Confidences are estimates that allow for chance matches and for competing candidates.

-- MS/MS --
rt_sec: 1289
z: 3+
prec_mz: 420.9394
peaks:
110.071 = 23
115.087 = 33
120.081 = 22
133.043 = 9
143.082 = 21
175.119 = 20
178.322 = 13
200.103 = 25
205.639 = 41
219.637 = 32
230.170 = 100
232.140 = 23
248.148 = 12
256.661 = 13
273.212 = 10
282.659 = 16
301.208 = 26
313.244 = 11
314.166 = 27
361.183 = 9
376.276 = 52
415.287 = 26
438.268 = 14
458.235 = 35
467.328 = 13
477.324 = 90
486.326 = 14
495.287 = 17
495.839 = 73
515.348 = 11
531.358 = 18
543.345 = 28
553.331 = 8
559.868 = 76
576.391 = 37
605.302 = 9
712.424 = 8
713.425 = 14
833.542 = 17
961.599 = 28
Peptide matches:
  AAGAGK[+229.1629]VTK[+229.1629] (very strong, 99%)
Molecular formula: C50[13C]8H103N13[15N]2O15
Intensity explained: 56%
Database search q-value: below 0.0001
Neutral mass: 1259.796 Da
Assigned peaks:
y1 376.276
y2 477.324
y3 576.391
y4 2+ 467.328
y5 2+ 495.839
y6 2+ 531.358
y7 2+ 559.868
b2 143.082
b3 200.103
a2 115.087
int. GK[+229.1629] 415.287
int. AGK[+229.1629] 486.326
int. GAGK[+229.1629] 543.345
tag ion 230.170

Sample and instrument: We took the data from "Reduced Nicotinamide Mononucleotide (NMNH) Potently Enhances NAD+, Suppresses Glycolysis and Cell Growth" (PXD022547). The sample is from Homo sapiens. The proteins had been digested by trypsin. For these measurements the instrument was Orbitrap Fusion Lumos and fragmentation was done by HCD.